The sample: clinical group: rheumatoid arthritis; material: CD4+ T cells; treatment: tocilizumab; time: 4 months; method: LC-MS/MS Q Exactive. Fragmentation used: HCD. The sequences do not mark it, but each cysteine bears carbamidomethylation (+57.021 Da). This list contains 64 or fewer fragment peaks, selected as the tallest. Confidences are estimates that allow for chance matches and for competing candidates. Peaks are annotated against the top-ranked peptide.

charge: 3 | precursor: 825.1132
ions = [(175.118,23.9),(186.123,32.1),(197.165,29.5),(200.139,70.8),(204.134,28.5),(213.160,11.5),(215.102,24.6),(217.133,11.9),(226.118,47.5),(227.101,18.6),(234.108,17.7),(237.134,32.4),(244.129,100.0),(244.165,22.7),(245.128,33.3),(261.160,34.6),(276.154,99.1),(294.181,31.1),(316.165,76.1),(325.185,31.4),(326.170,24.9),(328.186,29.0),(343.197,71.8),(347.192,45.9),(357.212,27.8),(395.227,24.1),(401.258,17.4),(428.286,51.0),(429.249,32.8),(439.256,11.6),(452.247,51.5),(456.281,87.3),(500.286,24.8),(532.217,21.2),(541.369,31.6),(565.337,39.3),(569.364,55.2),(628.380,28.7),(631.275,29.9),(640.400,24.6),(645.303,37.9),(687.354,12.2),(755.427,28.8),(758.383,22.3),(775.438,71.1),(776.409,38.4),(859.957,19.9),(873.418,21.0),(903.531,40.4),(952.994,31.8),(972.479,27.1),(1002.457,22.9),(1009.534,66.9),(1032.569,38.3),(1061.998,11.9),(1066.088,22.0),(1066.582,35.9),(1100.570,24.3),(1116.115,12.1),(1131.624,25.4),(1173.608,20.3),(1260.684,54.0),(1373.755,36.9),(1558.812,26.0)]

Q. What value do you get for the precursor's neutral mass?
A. The calculation (m/z − 1.00728) × 3 returns 2472.318 Da.

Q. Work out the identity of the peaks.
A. 276.154: y2 +KE | 347.192: y3 +A | 775.438: y7 | 903.531: y8 +K | 1032.569: y9 +E | 1260.684: y11 +EV | 1373.755: y12 +I | 859.957: y15^2 +CGK | 952.994: y17^2 +AD | 1009.534: y18^2 +I | 244.129: b2 +KD | 343.197: b3 +V | 456.281: b4 +I | 569.364: b5 +I | 640.400: b6 +A | 755.427: b7 +D | 972.479: b9 +CG | 1100.570: b10 +K | 226.118: b2-H2O | 227.101: b2-NH3 | 325.185: b3-H2O | 326.170: b3-NH3 | 439.256: b4-NH3 | 428.286: a4 | 541.369: a5 | 186.123: int. GK | 200.139: int. AK | 213.160: int. VI | 215.102: int. DV | 217.133: int. PF-CO | 245.128: int. PF | 316.165: int. PFA | 328.186: int. DVI | 357.212: int. VEK | 429.249: int. PFAI | 500.286: int. PFAIA | 628.380: int. PFAIAK

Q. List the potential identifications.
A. KDVIIADCGKIEVEKPFAIAKE
Reliability: 0.99

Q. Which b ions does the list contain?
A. b2, b3, b4, b5, b6, b7, b9 and b10.

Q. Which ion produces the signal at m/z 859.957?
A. The ion at m/z 859.957 is y15^2, corresponding to the last 15 residues (CGKIEVEKPFAIAKE), charge 2+.

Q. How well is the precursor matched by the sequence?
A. The m/z calculates to 825.1172, so the error is -4.9 ppm.